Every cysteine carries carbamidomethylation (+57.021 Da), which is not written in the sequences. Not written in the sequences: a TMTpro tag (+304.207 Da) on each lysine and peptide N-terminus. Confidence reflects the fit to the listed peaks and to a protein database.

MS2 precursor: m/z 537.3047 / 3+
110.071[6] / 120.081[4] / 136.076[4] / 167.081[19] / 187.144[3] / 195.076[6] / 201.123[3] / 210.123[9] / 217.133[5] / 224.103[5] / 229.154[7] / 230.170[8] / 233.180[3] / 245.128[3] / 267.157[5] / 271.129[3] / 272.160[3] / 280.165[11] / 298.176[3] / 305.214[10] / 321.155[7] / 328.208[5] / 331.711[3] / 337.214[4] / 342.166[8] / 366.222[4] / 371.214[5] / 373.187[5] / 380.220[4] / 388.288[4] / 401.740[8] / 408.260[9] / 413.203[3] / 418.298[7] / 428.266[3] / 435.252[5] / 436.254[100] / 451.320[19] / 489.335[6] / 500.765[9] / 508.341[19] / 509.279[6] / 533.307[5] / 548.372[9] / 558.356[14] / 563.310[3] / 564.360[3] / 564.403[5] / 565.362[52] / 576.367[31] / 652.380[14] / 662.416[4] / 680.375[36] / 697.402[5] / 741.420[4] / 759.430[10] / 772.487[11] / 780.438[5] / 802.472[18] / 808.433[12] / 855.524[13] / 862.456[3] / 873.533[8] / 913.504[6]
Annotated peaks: 451.320 y1 +K, 508.341 y2 +G, 565.362 y3 +G, 662.416 y4 +P, 331.711 y4++, 366.222 y5++ +S[-18.0106], 802.472 y6 +A, 401.740 y6++, 436.254 b1 +M, 533.307 b2 +P, 680.375 b3 +F, 808.433 b4 +Q, 913.504 y7-NH3, 408.260 a1, 652.380 a3, 780.438 a4, 167.081 int S[-18.0106]P, 217.133 int PF-CO, 224.103 int S[-18.0106]PG, 245.128 int PF, 373.187 int PFQ, 120.081 immonium F, 305.214 intact tag
Peptide call: MPFQAS[-18.0106]PGGK 90%
Modified residues: dehydration on S6
Monoisotopic mass: 1608.8943 Da
Mass error: -1.3 ppm
Backbone bonds with an ion: 9 of 9
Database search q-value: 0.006
Source protein: Methyl-CpG-binding protein 2 (Mecp2, Q9Z2D6)
Position in protein: 224-233
Taxon: Mus musculus
Residues whose order the peaks leave open: none

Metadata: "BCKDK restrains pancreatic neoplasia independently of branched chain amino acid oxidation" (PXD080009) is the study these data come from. The sample was taken from Mus musculus. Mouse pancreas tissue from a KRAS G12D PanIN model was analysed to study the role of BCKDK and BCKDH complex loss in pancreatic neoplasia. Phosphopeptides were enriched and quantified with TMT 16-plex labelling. Experimental condition: material: pancreas tissue; extract: phosphopeptide enrichment (Fe-NTA). Peptides were generated by digestion with trypsin. Instrument and fragmentation method: Orbitrap Fusion Lumos, HCD.